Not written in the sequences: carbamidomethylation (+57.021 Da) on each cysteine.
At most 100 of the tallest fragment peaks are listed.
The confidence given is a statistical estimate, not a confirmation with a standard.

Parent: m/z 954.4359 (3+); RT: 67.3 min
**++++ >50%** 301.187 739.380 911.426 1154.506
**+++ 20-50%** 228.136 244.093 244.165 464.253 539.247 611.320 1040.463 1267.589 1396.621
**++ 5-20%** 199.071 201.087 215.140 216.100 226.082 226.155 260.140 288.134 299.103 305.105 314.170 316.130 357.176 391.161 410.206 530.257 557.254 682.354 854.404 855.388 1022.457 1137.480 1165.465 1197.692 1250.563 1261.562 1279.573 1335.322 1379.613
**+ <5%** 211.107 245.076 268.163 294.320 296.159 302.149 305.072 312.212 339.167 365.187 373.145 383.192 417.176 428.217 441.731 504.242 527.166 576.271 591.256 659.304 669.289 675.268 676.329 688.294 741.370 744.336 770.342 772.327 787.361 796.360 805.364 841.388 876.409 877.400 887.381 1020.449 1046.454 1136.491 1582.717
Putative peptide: EALNEFTASTGGTWELNEGDGAFYGPK 0.99
Chemical formula: C127H181N31O45 | Theoretical neutral mass: 2860.2828 Da | Precursor mass error: +1.1 ppm | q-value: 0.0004 | Protein: threonine--tRNA ligase (SMACR_03505, A0A8S8ZFC1) | Species: Sordaria macrospora | Residues whose order the peaks leave open: E1-A2, F6-T7, S9-T13, P26-K27
Peak identities: 244.165 -> y2 +PK | 301.187 -> y3 +G | 464.253 -> y4 +Y | 611.320 -> y5 +F | 682.354 -> y6 +A | 739.380 -> y7 +G | 854.404 -> y8 +D | 911.426 -> y9 +G | 1040.463 -> y10 +E | 1154.506 -> y11 +N | 1267.589 -> y12 +L | 1396.621 -> y13 +E | 1582.717 -> y14 +W | 201.087 -> b2 +EA | 314.170 -> b3 +L | 428.217 -> b4 +N | 557.254 -> b5 +E | 805.364 -> b7 +FT | 876.409 -> b8 +A | 1279.573 -> b13 | 226.155 -> y2-H2O | 1022.457 -> y10-H2O | 1136.491 -> y11-H2O | 1137.480 -> y11-NH3 | 1250.563 -> y12-NH3 | 1379.613 -> y13-NH3 | 1020.449 -> y20-NH3++ | 296.159 -> b3-H2O | 410.206 -> b4-H2O | 539.247 -> b5-H2O | 787.361 -> b7-H2O | 1261.562 -> b13-H2O | 226.082 -> internal-NE-H2O | 228.136 -> internal-LN | 244.093 -> internal-NE | 260.140 -> internal-TW-CO | 288.134 -> internal-TW | 316.130 -> internal-WE | 339.167 -> internal-LNE-H2O | 357.176 -> internal-LNE | 391.161 -> internal-NEF | 417.176 -> internal-TWE | 504.242 -> internal-LNEF | 530.257 -> internal-TWEL

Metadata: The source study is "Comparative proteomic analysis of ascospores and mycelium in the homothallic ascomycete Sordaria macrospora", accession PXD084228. Origin (species): Sordaria macrospora. Proteins were proteolysed with trypsin. Run on Q Exactive HF, fragmented with HCD.